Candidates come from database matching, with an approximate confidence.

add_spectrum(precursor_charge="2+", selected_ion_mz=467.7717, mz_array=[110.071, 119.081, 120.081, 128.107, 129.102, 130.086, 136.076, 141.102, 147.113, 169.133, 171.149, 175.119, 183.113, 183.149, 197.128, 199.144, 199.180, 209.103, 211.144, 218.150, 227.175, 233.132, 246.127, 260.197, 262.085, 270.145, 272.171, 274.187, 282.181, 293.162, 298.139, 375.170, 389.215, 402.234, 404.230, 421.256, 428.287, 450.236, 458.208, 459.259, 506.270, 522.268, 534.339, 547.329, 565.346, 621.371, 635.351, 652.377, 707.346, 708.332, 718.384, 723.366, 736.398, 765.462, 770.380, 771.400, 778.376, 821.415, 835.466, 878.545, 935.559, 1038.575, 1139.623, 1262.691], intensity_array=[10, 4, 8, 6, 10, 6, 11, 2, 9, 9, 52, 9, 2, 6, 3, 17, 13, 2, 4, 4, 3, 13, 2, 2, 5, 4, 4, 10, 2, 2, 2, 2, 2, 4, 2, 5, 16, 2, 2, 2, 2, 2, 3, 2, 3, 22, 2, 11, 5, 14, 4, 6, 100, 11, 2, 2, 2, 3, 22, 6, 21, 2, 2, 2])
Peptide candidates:
#1 VVDSLFVR (prob. 99%)
Chemical formula: C43H71N11O12
Mass error: +0.5 ppm
Intensity explained: 49%
Bond coverage: 7 of 7
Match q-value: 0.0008
Observed mass: 933.529 Da
Residues whose order the peaks leave open: none
Annotation: 120.081 imm F, 171.149 a2, 175.119 y1, 199.144 b2, 274.187 y2, 404.230 y3-NH3, 421.256 y3, 459.259 precursor-NH3++, 534.339 y4, 621.371 y5, 718.384 y6-H2O, 736.398 y6, 835.466 y7

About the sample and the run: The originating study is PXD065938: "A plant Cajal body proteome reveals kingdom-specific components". Species of origin: Nicotiana benthamiana. Experimental condition: material: leaf nuclear fractions and isolated Cajal bodies; extract: fluorescence-activated sorted nuclei and particles, crosslink reversed; method: label-free, Orbitrap Exploris 480, top20 HCD; pooled peak list. The peptides result from digestion with trypsin. Note that fragments of known charge are reported as if singly charged.